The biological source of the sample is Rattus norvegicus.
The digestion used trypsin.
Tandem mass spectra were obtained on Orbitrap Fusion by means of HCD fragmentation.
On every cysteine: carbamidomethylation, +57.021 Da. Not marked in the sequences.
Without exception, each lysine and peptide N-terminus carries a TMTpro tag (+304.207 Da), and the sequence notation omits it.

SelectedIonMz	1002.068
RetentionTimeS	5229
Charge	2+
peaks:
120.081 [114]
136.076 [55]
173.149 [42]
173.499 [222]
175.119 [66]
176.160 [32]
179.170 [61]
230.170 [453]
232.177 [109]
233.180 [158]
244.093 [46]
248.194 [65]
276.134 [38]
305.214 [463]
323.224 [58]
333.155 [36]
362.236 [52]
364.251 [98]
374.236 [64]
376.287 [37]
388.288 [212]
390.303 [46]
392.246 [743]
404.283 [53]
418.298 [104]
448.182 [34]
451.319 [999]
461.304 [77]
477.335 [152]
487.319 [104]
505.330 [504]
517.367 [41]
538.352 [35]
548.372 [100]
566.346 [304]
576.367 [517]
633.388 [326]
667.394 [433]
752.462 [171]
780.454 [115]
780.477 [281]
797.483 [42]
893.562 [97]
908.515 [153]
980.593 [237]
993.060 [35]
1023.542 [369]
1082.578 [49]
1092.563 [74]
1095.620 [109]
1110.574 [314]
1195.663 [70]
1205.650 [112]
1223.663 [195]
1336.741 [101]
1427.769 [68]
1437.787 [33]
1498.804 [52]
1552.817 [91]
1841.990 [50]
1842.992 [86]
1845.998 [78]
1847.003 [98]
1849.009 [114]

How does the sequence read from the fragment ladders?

Precursor neutral mass is 2002.121 Da (m/z 1002.068, charge state 2+).

y ions: C-terminus first, starting mass water plus a proton (19.018):
y1 451.319: +432.301 = K(+304.21)
y2 566.346: +115.027 = D
y3 667.394: +101.048 = T
y4 780.477: +113.083 = L/I
y5 893.562: +113.085 = L/I
y6 980.593: +87.031 = S
y7 1095.620: +115.027 = D
y(n) 1427.769: +332.149 = a gap, not read here
y(n) 1498.804: +71.035 = A
Delta (MH+ - last y): 504.32 = a gap that may be L/I + S, or T + V, after taking off the terminal +304.21 (this step gives no order)

With a proton (1.007) as the starting point, the b ladder from the N-terminus reads:
b1 392.246: +391.239 = S with the terminal +304.21
b2 505.330: +113.084 = L/I
b3 576.367: +71.037 = A
b4 633.388: +57.021 = G
b5 780.454: +147.066 = F
b6 908.515: +128.061 = Q
b7 1023.542: +115.027 = D
b8 1110.574: +87.032 = S
b9 1223.663: +113.089 = L/I
b10 1336.741: +113.078 = L/I
b11 1437.787: +101.046 = T
b12 1552.817: +115.030 = D
Whole peptide (MH+, less water) minus the last b ion: 432.30 = K(+304.21)

Assigned peptide SLAGFQDSILTDK, theoretical mass 2002.123 Da. Caveat: nothing in these steps tells L from I.

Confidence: 99%
Fragment annotation: 120.081 (imm F) | 244.093 (internal-QD) | 276.134 (internal-FQ) | 305.214 (intact tag) | 333.155 (internal-GFQ) | 364.251 (a1) | 392.246 (b1) | 448.182 (internal-GFQD) | 451.319 (y1) | 477.335 (a2) | 487.319 (b2-H2O) | 505.330 (b2) | 548.372 (a3) | 566.346 (y2) | 576.367 (b3) | 633.388 (b4) | 667.394 (y3) | 752.462 (a5) | 780.454 (b5) | 780.477 (y4) | 893.562 (y5) | 908.515 (b6) | 980.593 (y6) | 993.060 (precursor-H2O++) | 1023.542 (b7) | 1082.578 (a8) | 1092.563 (b8-H2O) | 1095.620 (y7) | 1110.574 (b8) | 1195.663 (a9) | 1205.650 (b9-H2O) | 1223.663 (b9) | 1336.741 (b10) | 1427.769 (y10) | 1437.787 (b11) | 1498.804 (y11) | 1552.817 (b12)